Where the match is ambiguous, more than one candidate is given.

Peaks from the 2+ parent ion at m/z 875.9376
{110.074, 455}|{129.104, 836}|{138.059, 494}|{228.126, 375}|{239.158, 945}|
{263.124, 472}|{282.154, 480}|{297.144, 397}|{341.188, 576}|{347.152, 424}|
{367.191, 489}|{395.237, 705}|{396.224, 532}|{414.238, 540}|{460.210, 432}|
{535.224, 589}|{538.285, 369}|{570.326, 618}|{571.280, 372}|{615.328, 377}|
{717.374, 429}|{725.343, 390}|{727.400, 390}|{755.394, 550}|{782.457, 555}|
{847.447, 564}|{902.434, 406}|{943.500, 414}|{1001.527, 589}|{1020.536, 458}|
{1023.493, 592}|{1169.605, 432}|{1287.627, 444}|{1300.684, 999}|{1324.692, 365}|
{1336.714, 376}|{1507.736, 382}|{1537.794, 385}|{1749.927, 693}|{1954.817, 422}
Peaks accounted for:
725.343  y12^2
717.374  b6
902.434  b8 +GQ
1001.527  b9 +V
1300.684  b11 +WI
571.280  b5-18
1169.605  b10-18
727.400  b13-18^2
Ranking:
- FPGWTKGQVWINGFN - 0.90
Mods: none
Monoisotopic mass: 1749.8627 Da
Mass error: -1.2 ppm
Matched intensity: 20%
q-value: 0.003
Protein: Beta-galactosidase (GLB1, P16278)
Location: 573-587
Organism: Homo sapiens
Measured neutral mass: 1749.861 Da
Order not shown by the fragments: F1-G3, W4-K6, G7-Q8, W10-I11, N12-N15

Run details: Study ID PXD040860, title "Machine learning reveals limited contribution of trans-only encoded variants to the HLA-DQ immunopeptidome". The sample comes from Homo sapiens. Sample details: run type: fraction series; strain: IHW09043; material: HLA-homozygous B lymphoblastoid cells; medium: RPMI with 15% fetal bovine serum and sodium pyruvate; extract: HLA-DQ-bound peptides (SPVL3 antibody affinity eluate); fraction: RP-HPLC fraction 25. No protease step here; the peptides were measured undigested. Source instrument: TripleTOF 5600.